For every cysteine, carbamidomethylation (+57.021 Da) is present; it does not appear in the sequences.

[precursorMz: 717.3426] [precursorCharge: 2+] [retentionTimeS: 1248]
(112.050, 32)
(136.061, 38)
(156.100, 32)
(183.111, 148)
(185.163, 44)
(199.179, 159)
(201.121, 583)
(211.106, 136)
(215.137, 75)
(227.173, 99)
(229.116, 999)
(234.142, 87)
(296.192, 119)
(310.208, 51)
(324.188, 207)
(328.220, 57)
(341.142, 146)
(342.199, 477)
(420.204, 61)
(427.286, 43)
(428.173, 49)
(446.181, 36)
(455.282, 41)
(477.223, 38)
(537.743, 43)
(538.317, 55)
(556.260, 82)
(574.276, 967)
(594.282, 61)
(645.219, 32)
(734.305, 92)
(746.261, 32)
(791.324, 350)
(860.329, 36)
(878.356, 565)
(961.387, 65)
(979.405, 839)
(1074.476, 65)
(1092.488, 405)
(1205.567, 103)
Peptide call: EVILTSGCPGGESK
Match confidence: secure, 99%
Modified residues: only the fixed ones
Monoisotopic mass: 1432.6868 Da
Share of listed intensity explained: 92%
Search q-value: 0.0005
Source protein: Sperm acrosome membrane-associated protein 1 (SPACA1, Q2YDG7)
Position in protein: 79-92
Measured neutral mass: 1432.671 Da
Order not shown by the fragments: E1-V2, G11-E12, S13-K14
Annotation: 199.179 (int. IL-CO); 201.121 (a2); 211.106 (b2-H2O); 215.137 (int. LT); 227.173 (int. IL); 229.116 (b2); 234.142 (y2); 310.208 (int. ILT-H2O); 324.188 (b3-H2O); 328.220 (int. ILT); 341.142 (int. PGGE); 342.199 (b3); 420.204 (y4); 427.286 (a4); 428.173 (int. PGGES); 455.282 (b4); 477.223 (y5); 537.743 (y11-H2O++); 538.317 (b5-H2O); 574.276 (y6); 594.282 (y12-H2O++); 734.305 (y7); 791.324 (y8); 878.356 (y9); 961.387 (y10-H2O); 979.405 (y10); 1074.476 (y11-H2O); 1092.488 (y11); 1205.567 (y12)

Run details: Sample organism: Bos taurus. Experimental condition: strain: Sahiwal; material: spermatozoa. Enzymatic digestion was performed using trypsin. The mass spectrometer used for acquisition was maXis.